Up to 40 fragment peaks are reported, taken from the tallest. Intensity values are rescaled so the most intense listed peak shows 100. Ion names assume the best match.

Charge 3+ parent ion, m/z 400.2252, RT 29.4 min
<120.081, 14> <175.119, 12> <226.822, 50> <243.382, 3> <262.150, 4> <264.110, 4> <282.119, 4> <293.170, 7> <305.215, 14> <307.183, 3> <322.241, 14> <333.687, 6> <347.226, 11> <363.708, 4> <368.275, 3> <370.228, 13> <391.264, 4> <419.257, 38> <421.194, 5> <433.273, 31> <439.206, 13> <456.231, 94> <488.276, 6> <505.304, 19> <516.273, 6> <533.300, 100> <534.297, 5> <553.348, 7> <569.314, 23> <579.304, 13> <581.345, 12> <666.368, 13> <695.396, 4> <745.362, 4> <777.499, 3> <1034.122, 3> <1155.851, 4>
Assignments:
* 175.119 = y1
* 262.150 = y2
* 456.231 = y4
* 569.314 = y5
* 666.368 = y6
* 333.687 = y6²⁺
* 419.257 = b1
* 533.300 = b2
* 439.206 = y4-NH3
* 516.273 = b2-NH3
* 391.264 = a1
* 505.304 = a2
* 264.110 = GHS-H2O internal
* 282.119 = GHS internal
* 305.215 = whole tag
Best hit: [TMTpro]-NNPLGHSR
Posterior probability: 0.99
Modifications: a TMTpro tag on the N-terminus | Calculated monoisotopic mass: 1197.6539 Da | Mass error: -0.1 ppm | Bonds covered: 6 of 7 | Protein match: Glycerol-3-phosphate transporter (glpT, Q6ML66) | Location: 20-27 | Protein's organism: Bdellovibrio bacteriovorus | Neutral mass: 1197.654 Da | Residues the ladder does not order: G5-H6

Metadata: This one is from Bdellovibrio bacteriovorus HD100. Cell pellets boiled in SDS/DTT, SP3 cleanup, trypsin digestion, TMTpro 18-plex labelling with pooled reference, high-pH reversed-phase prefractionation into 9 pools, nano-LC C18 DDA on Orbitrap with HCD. The protein sample was treated with trypsin for digestion. Spectra were acquired on Orbitrap Fusion Lumos.